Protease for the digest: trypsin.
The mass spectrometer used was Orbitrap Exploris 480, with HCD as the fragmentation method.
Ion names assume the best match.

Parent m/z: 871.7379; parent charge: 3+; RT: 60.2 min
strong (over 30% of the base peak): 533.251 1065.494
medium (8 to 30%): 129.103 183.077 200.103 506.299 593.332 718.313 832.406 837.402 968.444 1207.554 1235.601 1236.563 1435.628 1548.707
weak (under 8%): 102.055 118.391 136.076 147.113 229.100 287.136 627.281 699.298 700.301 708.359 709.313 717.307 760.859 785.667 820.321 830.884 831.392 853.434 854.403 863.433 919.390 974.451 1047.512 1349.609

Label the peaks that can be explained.
147.11: y1, 506.30: y4, 593.33: y5, 708.36: y6, 837.40: y7, 968.44: y8, 1065.49: y9, 533.25: y9^2+, 1235.60: y11, 1207.55: y22^2+, 200.10: b2, 287.14: b3, 717.31: b7, 974.45: b9, 1435.63: b14, 718.31: b14^2+, 1548.71: b15, 129.10: y1-18, 183.08: b2-17, 699.30: b7-18, 709.31: b14-18^2+, 229.10: int(PM), 102.06: imm(E), 136.08: imm(Y)

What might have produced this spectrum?
AQSDESVKESSTEGLPMEDSPYVK
Match probability: 99%
Not ruled out: none found

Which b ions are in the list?
b2, b3, b7, b9, b14 and b15.

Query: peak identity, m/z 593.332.
At m/z 593.332 the ion is y5, which denotes the last 5 residues (SPYVK), charge 1+.

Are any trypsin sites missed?
Yes; the enzyme missed 1, after K8.